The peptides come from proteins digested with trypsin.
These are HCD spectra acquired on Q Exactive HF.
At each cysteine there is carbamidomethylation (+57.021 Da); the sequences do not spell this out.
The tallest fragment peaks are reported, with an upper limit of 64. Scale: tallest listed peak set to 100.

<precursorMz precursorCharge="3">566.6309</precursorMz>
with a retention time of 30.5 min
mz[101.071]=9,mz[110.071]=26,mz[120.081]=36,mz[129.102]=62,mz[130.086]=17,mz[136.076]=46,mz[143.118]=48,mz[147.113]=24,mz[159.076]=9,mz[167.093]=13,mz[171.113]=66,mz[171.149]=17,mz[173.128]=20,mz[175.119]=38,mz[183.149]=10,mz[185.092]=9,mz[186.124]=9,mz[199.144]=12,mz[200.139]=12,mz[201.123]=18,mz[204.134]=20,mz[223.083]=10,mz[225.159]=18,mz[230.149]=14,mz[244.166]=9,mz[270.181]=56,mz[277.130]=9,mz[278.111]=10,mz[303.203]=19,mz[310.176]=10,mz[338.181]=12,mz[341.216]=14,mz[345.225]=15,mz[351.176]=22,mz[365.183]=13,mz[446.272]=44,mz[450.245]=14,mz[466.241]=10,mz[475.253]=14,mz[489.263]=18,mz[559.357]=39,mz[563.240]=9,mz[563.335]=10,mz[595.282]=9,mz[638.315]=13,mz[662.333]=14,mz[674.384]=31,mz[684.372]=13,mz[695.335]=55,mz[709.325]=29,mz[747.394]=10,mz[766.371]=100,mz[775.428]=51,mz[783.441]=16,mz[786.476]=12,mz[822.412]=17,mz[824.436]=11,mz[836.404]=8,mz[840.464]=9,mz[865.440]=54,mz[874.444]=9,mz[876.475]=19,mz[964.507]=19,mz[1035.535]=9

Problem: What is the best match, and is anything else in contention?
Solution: TVHQENLTTDLTAVR
Certainty: firm, 99%
Other candidates: none

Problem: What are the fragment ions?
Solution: 175.12 -> y1; 345.23 -> y3; 446.27 -> y4; 559.36 -> y5; 674.38 -> y6; 775.43 -> y7; 876.48 -> y8; 201.12 -> b2; 338.18 -> b3; 466.24 -> b4; 595.28 -> b5; 709.33 -> b6; 822.41 -> b7; 173.13 -> a2; 101.07 -> imm(Q); 110.07 -> imm(H)

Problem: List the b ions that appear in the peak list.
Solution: b2, b3, b4, b5, b6 and b7.

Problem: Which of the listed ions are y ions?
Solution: y1, y3, y4, y5, y6, y7 and y8.